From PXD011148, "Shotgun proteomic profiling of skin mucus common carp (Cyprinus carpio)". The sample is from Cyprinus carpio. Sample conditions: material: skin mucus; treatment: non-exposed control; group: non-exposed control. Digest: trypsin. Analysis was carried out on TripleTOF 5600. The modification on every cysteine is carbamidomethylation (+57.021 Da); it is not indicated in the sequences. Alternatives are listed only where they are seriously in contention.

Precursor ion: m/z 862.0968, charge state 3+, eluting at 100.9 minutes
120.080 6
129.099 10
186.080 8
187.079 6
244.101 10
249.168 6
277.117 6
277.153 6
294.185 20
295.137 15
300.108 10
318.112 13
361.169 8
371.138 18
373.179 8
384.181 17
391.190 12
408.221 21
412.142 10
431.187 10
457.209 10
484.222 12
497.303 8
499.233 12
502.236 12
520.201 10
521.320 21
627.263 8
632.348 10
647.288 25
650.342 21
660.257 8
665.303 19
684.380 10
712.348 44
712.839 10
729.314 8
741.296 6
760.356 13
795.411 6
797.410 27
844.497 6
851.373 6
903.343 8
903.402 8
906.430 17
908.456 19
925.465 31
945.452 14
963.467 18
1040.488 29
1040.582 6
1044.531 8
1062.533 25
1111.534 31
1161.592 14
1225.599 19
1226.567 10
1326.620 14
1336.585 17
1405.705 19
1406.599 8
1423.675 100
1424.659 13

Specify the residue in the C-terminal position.
K = lysine.

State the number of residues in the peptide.
23 amino acid residues.

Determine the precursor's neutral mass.
Neutral mass: 2583.269 Da; formula: (m/z − 1.00728) × 3.

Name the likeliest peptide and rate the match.
1. EGMALYLQGVVPTNADQFEINFK, probability 99%

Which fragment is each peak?
120.080	immonium F
277.117	int(FE)
277.153	y(2)-NH3
294.185	y(2)
318.112	b(3)
371.138	b(4)-H2O
391.190	y(3)-NH3
408.221	y(3)
484.222	b(5)-H2O
502.236	b(5)
520.201	int(DQFE)
632.348	y(5)-H2O
647.288	b(6)-H2O
650.342	y(5)
665.303	b(6)
712.348	y(12)²⁺
760.356	b(7)-H2O
797.410	y(6)
906.430	b(8)
908.456	y(7)-NH3
925.465	y(7)
945.452	b(9)-H2O
963.467	b(9)
1040.488	y(8)
1044.531	b(10)-H2O
1062.533	b(10)
1111.534	y(9)
1161.592	b(11)
1225.599	y(10)
1326.620	y(11)
1423.675	y(12)

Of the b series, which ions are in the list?
b3, b5, b6, b8, b9, b10 and b11.

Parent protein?
Uncharacterized protein lgals4 isoform X3 (lgals4, A0A9R0BDJ3), residues 908 to 930.